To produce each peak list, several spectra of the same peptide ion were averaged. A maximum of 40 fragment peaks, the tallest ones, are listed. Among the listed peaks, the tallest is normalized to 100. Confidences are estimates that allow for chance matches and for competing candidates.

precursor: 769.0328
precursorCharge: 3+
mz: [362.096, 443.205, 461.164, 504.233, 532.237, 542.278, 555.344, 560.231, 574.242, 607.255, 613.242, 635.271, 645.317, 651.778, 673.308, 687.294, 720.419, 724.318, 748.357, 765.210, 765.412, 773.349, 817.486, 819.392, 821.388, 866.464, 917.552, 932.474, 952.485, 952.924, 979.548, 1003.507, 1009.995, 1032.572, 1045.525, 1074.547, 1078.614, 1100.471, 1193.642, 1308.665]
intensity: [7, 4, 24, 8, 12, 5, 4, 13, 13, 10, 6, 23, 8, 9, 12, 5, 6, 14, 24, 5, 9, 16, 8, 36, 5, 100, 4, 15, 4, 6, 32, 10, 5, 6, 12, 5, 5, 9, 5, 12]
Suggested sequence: WLTPN(+0.98)EDGVSMAALALMNQDK (90%)
PTMs: deamidation on N5; Calculated monoisotopic mass: 2304.0766 Da; Intensity explained: 30%; Protein's organism: Zea mays
Peak assignments:
y4 504.233
y5 635.271
y6 748.357
y7 819.392
y8 932.474
y9 1003.507
y10 1074.547
y18²⁺ 952.924
b10 1100.471
b6-H2O 724.318
internal-PN(+0.98)EDGV 613.242

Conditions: Sample organism: Zea mays. Fragment ions were generated by CID.